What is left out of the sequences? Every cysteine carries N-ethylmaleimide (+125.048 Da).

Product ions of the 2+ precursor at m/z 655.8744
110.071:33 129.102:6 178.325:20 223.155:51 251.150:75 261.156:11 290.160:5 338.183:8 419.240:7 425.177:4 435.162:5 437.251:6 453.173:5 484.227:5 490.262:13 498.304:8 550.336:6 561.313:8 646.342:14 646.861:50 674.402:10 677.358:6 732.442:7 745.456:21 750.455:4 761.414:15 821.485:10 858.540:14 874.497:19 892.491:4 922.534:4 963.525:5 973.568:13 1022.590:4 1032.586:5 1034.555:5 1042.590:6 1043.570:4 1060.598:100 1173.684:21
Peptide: HLSVLSLATQNK
Certainty: 99%
Modified residues: none
Calculated mass: 1309.7354 Da
Precursor error: -0.9 ppm
Bond coverage: 9 of 11
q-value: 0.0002
Observed mass: 1309.734 Da
Order not fixed by the main ion series: S6-L7, N11-K12
Fragment annotation: 1060.598 (y10) | 251.150 (b2) | 223.155 (a2) | 110.071 (imm. H) | 1173.684 (y11) | 874.497 (y8) | 761.414 (y7) | 490.262 (y4) | 973.568 (y9) | 261.156 (y2) | 821.485 (b8) | 338.183 (b3) | 419.240 (b4-H2O) | 732.442 (b7-H2O) | 1042.590 (y10-H2O) | 550.336 (b5) | 129.102 (y1-H2O) | 437.251 (b4) | 1032.586 (b10-H2O) | 1043.570 (y10-NH3) | 922.534 (b9) | 750.455 (b7)

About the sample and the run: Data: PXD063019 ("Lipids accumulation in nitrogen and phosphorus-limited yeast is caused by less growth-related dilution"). Species listed for the study: Yarrowia lipolytica and Rhodotorula toruloides. Sample details: strain: IFO0880; material: cells; method: label-free data-dependent acquisition, Orbitrap Fusion Lumos. The digesting enzyme was trypsin. Fragmentation: HCD.